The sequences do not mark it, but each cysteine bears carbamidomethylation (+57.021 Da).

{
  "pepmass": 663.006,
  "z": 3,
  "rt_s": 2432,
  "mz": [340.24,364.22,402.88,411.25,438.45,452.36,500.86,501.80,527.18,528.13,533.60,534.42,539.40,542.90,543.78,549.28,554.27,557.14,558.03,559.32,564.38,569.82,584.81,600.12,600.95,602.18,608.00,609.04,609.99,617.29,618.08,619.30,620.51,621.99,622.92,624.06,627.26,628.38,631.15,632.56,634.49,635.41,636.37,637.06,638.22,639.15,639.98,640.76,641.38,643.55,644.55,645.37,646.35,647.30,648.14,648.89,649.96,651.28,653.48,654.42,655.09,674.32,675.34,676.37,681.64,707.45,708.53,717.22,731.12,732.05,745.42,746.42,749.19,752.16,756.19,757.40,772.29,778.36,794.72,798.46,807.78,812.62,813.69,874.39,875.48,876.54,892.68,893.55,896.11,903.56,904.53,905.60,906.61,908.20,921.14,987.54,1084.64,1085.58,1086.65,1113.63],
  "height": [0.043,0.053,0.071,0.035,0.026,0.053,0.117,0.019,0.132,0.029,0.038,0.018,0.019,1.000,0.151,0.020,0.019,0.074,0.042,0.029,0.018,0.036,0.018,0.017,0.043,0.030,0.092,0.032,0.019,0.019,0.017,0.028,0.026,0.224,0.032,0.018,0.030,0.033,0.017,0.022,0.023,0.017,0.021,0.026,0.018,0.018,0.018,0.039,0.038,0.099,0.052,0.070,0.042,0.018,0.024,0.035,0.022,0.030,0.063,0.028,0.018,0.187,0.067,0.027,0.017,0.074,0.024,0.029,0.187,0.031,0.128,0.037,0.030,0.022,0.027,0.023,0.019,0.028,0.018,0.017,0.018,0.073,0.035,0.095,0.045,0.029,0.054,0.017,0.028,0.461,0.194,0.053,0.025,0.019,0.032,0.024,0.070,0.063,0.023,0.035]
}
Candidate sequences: {"DIVHELPVPLEAFYCGK": "99%"}
Monoisotopic mass: 1985.9921 Da
Intensity explained: 54%
Cleavages seen: 8 of 16
Species: Leishmania infantum
Measured neutral mass: 1985.996 Da
Order not shown by the fragments: D1-L6, P7-V8, C15-K17
Ions assigned:
y3	364.22
b9++	500.86
y4	527.18
y4 isotope	528.13
y9++	542.90
b11++	621.99
y5	674.32
y5 isotope	675.34
b6	707.45
b6 isotope	708.53
b13++	731.12
y6	745.42
y6 isotope	746.42
y7	874.39
y7 isotope	875.48
b8	903.56
b8 isotope	904.53
y8	987.54
y9	1084.64
b10	1113.63

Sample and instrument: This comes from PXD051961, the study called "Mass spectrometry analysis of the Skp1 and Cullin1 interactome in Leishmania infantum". This sample is of Leishmania infantum origin. Sample details: material: promastigote cells; genotype: parental Cas9 T7 (untagged control); treatment: anti-myc pull-down, no bait (control); extract: anti-myc immunoprecipitate, on-bead tryptic digest. Cleavage enzyme: trypsin. Acquired on LTQ Orbitrap Velos with CID. Low-resolution MS/MS; allow 0.5 m/z on fragment masses.